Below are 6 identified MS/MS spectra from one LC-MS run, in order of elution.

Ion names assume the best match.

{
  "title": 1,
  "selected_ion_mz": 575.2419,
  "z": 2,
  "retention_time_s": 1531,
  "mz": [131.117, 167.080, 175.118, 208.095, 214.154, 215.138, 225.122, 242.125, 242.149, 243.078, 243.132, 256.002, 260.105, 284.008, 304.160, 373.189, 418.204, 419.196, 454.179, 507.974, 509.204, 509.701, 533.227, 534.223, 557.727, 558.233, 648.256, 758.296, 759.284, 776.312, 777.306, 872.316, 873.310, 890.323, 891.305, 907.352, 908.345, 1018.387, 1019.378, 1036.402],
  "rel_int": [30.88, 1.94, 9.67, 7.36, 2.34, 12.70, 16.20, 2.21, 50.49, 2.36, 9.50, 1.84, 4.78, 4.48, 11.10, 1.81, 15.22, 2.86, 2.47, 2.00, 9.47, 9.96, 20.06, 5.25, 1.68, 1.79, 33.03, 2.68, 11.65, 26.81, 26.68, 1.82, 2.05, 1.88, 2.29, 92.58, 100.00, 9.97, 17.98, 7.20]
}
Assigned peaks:
y1 +R 175.118
y2 +E 304.160
y3 +N 418.204
y4 +D 533.227
y5 +D 648.256
y6 +Q[+0.9840] 777.306
y7 +M 908.345
y8 +Q 1036.402
b2 +LQ 242.149
b3 +M 373.189
y6-H2O 759.284
y7-H2O 890.323
y7-NH3 891.305
y8-H2O 1018.387
y8-NH3 1019.378
y8-H2O 2+ 509.701
b2-NH3 225.122
a2 214.154
int QM 260.105
Interpretation: LQMQ[+0.9840]DDNER, 95%
Modifications: deamidation on Q4 | Molecular formula: C44H72N14O20S | Precursor mass error: -6.6 ppm | Source protein: Ras association domain-containing protein 2 (RASSF2, P50749) | Neutral mass: 1148.469 Da

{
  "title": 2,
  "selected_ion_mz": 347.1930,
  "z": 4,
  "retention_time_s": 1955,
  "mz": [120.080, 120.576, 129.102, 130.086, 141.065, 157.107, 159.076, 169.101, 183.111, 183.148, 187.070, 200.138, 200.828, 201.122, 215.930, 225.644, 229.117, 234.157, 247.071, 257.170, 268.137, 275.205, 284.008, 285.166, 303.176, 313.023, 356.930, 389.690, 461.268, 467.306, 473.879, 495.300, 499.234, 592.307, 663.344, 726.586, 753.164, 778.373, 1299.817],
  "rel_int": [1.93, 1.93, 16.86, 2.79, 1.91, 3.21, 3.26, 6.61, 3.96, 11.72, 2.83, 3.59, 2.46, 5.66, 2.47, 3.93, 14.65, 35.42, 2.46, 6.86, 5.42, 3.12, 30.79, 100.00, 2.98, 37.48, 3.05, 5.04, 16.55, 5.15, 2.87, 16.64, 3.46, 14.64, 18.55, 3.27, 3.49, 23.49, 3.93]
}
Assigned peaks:
y2 +KK 275.205
y4 +DA 461.268
y5 +M 592.307
y6 +A 663.344
y7 +D 778.373
y7 2+ 389.690
b2 +RQ 285.166
b4 +PI 495.300
y1-H2O 129.102
y1-NH3 130.086
b2-NH3 268.137
a2 257.170
a4 467.306
int DA-CO 159.076
int DA 187.070
int AK 200.138
int LD-CO 201.122
int LD 229.117
int MD 247.071
Interpretation: RQPILDAMDAKK, 99%
Modifications: none | Molecular formula: C59H104N18O18S | Precursor mass error: -4.9 ppm | Source protein: Serine/threonine-protein kinase 3 (STK3, Q13188) | Neutral mass: 1384.743 Da

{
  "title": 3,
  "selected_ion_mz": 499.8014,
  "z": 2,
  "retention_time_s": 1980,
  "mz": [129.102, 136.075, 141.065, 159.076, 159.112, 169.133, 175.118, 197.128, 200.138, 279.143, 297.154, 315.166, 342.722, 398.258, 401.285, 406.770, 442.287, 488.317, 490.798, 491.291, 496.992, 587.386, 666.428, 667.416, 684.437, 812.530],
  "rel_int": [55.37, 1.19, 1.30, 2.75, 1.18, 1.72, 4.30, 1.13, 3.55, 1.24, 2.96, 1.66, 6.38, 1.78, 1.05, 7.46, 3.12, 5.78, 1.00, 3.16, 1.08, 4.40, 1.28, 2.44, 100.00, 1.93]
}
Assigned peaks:
y1 +R 175.118
y3 +IL 401.285
y4 +S 488.317
y5 +V 587.386
y6 +P 684.437
y6 2+ 342.722
y7 +K 812.530
y7 2+ 406.770
y8 2+ +A 442.287
b3 +N[+0.9840]AK 315.166
y6-H2O 666.428
y6-NH3 667.416
y7-NH3 2+ 398.258
b3-H2O 297.154
a2 159.076
precursor-H2O 2+ 490.798
precursor-NH3 2+ 491.291
int PV-CO 169.133
int PV 197.128
int AK 200.138
Interpretation: N[+0.9840]AKPVSILR, 99%
Modifications: deamidation on N1 | Molecular formula: C44H79N13O13 | Precursor mass error: -3.8 ppm | Source protein: Serine/threonine-protein kinase 3 (STK3, Q13188) | Neutral mass: 997.588 Da

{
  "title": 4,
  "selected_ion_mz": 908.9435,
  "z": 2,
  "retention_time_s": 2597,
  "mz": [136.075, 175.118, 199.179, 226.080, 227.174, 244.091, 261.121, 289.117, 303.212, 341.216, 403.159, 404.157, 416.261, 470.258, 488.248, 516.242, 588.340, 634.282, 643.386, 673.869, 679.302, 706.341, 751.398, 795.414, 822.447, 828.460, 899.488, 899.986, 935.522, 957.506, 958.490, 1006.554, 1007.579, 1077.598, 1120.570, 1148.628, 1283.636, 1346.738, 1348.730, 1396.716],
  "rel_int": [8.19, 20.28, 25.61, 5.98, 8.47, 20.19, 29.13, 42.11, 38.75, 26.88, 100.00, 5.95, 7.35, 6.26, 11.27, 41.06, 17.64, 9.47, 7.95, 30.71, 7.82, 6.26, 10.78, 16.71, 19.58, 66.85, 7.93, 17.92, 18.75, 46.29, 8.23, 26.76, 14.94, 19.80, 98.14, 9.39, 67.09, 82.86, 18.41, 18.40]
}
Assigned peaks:
y1 +R 175.118
y3 +QL 416.261
y5 +NL 643.386
y7 +GQ 828.460
y8 +E 957.506
y9 +Y 1120.570
y10 +Y 1283.636
y11 +L 1396.716
y8-H2O 2+ 470.258
b2-H2O 289.117
b3-H2O 403.159
b4-H2O 516.242
b5-H2O 679.302
Y immonium 136.075
Interpretation: [+42.0106]-TYNLYYEGQNLQLR, 99%
Modifications: acetylation on the N-terminus | Molecular formula: C82H121N21O26 | Precursor mass error: -3.7 ppm | Source protein: Ras association domain-containing protein 2 (RASSF2, P50749) | Neutral mass: 1815.872 Da

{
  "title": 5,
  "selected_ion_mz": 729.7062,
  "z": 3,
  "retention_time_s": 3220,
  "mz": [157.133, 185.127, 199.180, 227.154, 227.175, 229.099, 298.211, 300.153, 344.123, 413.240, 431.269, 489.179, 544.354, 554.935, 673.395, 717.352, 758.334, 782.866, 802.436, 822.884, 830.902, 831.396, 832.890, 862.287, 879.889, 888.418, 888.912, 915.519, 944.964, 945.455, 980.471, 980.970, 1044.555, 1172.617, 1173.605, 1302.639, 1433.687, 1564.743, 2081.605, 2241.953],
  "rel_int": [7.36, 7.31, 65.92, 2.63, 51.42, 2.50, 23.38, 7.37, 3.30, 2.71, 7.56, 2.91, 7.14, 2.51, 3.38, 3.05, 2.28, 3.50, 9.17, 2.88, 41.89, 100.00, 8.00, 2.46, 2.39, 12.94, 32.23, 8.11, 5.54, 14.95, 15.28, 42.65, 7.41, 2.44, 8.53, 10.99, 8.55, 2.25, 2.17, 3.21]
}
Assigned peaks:
y3 +RQK 431.269
y4 +I 544.354
y5 +E 673.395
y6 +E 802.436
y7 +I 915.519
y8 +E 1044.555
y9 +Q[+0.9840] 1173.605
y10 +E 1302.639
y11 +M 1433.687
y11 2+ 717.352
y12 +M 1564.743
y12 2+ 782.866
y13 2+ +P 831.396
y14 2+ +D 888.912
y15 2+ +L 945.455
y16 2+ +A 980.970
b2 +LL 227.175
b3 +A 298.211
y13-NH3 2+ 822.884
y14-H2O 2+ 879.889
a2 199.180
int LA-CO 157.133
int LA 185.127
int PM 229.099
int ALD 300.153
int DPM 344.123
int LALD 413.240
int PMME 489.179
Interpretation: LLALDPMMEQ[+0.9840]EIEEIRQK, 99%
Modifications: deamidation on Q10 | Molecular formula: C94H159N23O32S2 | Precursor mass error: +0.2 ppm | Source protein: Serine/threonine-protein kinase 4 (STK4, Q13043) | Neutral mass: 2186.097 Da

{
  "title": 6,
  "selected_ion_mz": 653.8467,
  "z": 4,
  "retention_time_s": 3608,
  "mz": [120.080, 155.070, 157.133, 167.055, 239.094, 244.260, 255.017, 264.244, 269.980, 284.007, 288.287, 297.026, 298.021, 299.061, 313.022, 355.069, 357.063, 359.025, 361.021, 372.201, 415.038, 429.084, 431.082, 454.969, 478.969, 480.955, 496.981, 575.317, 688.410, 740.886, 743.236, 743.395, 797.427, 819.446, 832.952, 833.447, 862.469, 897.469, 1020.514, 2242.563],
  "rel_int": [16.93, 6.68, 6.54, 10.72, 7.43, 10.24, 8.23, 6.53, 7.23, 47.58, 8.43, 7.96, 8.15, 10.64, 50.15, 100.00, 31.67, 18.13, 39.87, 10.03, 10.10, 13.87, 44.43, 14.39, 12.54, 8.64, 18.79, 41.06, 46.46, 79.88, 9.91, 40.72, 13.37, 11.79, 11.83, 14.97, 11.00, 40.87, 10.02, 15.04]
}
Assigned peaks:
y5 575.317
y7 +PA 743.395
y7 2+ 372.201
y12 2+ 740.886
y13 2+ +I 797.427
y14 2+ +A 832.952
y15 2+ +E 897.469
b6 688.410
b7 +M 819.446
y9-NH3 1020.514
F immonium 120.080
y14 2+ iso1 833.447
Interpretation: SRALFLMEAIWTRFFPASEALR, 90%
Modifications: none | Molecular formula: C122H186N32O30S | Precursor mass error: -6.0 ppm | Source protein: Trans-1,2-dihydrobenzene-1,2-diol dehydrogenase (DHDH, Q9UQ10) | Neutral mass: 2611.358 Da

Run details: Biological source: Homo sapiens. The proteins were cleaved with trypsin. Fragmentation: HCD.